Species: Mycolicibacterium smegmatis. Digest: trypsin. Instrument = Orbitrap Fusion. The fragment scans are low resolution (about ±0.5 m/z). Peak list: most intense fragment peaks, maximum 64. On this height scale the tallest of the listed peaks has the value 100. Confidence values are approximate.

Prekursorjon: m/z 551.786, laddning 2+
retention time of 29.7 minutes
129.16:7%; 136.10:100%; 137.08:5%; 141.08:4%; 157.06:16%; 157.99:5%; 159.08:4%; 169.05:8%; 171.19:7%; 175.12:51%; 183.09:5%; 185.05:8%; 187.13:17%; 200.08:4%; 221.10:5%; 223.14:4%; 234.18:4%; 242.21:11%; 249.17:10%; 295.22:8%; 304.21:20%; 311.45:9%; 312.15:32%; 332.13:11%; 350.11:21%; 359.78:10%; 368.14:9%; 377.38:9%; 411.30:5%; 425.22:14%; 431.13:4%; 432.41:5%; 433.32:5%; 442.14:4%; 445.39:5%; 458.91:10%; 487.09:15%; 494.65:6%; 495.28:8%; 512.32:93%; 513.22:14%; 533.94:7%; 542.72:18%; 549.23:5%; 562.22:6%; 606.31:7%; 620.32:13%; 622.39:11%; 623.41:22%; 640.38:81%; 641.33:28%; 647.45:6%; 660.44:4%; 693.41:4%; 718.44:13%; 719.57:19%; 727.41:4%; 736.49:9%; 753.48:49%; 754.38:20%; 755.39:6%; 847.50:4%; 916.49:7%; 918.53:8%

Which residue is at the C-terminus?
Arginine, i.e. R.

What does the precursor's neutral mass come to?
1101.557 Da, which is the difference m/z − 1.00728 multiplied by 2.

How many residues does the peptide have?
Residues: 9.

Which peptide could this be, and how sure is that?
EGYLQSIHR
Reliability: 99%

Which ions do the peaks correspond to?
175.12: y(1)+
312.15: y(2)+
425.22: y(3)+
512.32: y(4)+
640.38: y(5)+
753.48: y(6)+
377.38: y(6)++
916.49: y(7)+
458.91: y(7)++
187.13: b(2)+
350.11: b(3)+
157.06: y(1)-H2O+
295.22: y(2)-NH3+
495.28: y(4)-NH3+
622.39: y(5)-H2O+
623.41: y(5)-NH3+
736.49: y(6)-NH3+
169.05: b(2)-H2O+
332.13: b(3)-H2O+
660.44: b(6)-H2O+
542.72: precursor-H2O++
136.10: Y immonium
513.22: y(4)+ isotope
641.33: y(5)+ isotope
754.38: y(6)+ isotope

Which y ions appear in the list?
y1, y2, y3, y4, y5, y6 and y7.

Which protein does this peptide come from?
Methyltransferase type 11 (MSMEI_6074, I7FMH0), residues 142 to 150; it is shared, with other genes numbering 1.

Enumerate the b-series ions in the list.
b2 and b3.